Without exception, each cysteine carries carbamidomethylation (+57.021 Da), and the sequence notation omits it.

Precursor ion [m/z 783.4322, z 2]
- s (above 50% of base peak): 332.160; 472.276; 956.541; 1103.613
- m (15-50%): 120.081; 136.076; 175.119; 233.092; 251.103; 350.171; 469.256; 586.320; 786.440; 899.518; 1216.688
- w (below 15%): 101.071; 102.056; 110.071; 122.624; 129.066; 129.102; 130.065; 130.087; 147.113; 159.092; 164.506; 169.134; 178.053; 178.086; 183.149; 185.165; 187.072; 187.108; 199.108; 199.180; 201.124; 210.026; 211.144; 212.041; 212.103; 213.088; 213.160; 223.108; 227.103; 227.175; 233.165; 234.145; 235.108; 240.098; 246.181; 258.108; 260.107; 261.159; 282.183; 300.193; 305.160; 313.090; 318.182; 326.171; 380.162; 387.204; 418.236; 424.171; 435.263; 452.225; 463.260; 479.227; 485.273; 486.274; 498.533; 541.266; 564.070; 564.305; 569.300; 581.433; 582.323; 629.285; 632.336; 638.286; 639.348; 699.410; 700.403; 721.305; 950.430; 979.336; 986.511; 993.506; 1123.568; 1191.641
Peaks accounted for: 102.056 (imm E); 120.081 (imm F); 129.102 (y1-H2O); 130.087 (y1-NH3); 136.076 (imm Y); 147.113 (y1); 185.165 (int(VI-CO)); 187.108 (int(SV)); 199.108 (int(PE-CO)); 201.124 (int(IS)); 212.103 (int(NP)); 213.160 (int(VI)); 223.108 (a2); 227.103 (int(PE)); 233.092 (b2-H2O); 233.165 (int(IF-CO)); 246.181 (y2); 251.103 (b2); 261.159 (int(IF)); 282.183 (int(SVI-H2O)); 300.193 (int(SVI)); 318.182 (int(IFG)); 326.171 (int(PEV)); 332.160 (b3-H2O); 350.171 (b3); 435.263 (a4); 463.260 (b4); 472.276 (y4); 569.300 (y5-NH3); 586.320 (y5); 699.410 (y6); 786.440 (y7); 899.518 (y8); 956.541 (y9); 1103.613 (y10); 1191.641 (b11); 1216.688 (y11)
Proposed peptide: YSVIFGISLNPEVK, probability 99%
Share of listed intensity explained: 74%
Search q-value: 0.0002
From protein: EGF-like domain-containing protein (LRP2, A0ABI8A380)
Residues: 1756-1769
Taxon: Felis catus
Residues the ladder does not order: Y1-S2

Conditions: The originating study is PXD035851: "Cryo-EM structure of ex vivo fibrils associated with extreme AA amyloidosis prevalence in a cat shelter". Sample species: Felis catus. Recorded for this sample: strain: domestic short hair; material: kidney; health: AA amyloidosis with renal failure; setting: animal shelter. Protease: trypsin. For these measurements the instrument was Q Exactive and fragmentation was done by HCD.